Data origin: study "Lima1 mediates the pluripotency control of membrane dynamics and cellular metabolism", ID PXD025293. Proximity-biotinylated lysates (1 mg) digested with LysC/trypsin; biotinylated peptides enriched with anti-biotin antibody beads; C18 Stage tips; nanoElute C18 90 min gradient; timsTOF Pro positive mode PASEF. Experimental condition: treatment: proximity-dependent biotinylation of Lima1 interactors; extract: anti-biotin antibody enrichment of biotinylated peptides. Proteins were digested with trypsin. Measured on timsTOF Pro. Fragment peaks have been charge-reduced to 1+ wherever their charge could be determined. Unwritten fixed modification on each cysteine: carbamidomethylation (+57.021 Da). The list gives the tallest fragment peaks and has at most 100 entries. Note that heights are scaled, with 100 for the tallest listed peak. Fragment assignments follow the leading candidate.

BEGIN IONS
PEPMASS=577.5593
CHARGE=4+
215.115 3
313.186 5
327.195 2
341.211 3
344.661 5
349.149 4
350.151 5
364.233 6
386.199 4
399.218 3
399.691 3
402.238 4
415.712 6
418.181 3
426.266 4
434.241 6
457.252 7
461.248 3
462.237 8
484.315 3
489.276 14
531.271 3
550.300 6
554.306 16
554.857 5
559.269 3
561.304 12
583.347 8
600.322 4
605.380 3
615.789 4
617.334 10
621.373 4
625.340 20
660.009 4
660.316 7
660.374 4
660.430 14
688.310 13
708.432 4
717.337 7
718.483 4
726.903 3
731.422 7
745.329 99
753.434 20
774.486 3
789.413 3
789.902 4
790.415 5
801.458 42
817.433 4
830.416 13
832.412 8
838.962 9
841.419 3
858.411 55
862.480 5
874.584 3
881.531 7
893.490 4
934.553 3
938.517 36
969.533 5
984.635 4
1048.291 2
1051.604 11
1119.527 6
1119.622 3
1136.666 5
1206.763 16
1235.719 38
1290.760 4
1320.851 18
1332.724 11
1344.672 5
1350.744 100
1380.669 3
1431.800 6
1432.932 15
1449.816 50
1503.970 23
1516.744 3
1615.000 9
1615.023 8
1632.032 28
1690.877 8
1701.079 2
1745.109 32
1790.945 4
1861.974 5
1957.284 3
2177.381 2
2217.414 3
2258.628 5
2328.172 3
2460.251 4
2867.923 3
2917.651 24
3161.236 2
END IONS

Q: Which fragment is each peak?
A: y5 489.276, y6 617.334, y8 801.458, y9 938.517, y10 1051.604, y12 1235.719, y13 1350.744, y14 1449.816, b4 559.269, b5 688.310, b5²⁺ 344.661, b6 745.329, b7 858.411, b14²⁺ 789.413, b15 1690.877, y2-NH3 215.115, y9-NH3²⁺ 461.248, y13-H2O 1332.724, y14-H2O 1431.800, a4 531.271, a5 660.316, a6 717.337, a7 830.416, int. ALQ 313.186, int. LLH 364.233

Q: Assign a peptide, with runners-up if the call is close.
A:
1. LRECEGLVDALLHALQSAVGR (secure, 99%)

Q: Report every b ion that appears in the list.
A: b4, b5, b6, b7, b14 and b15.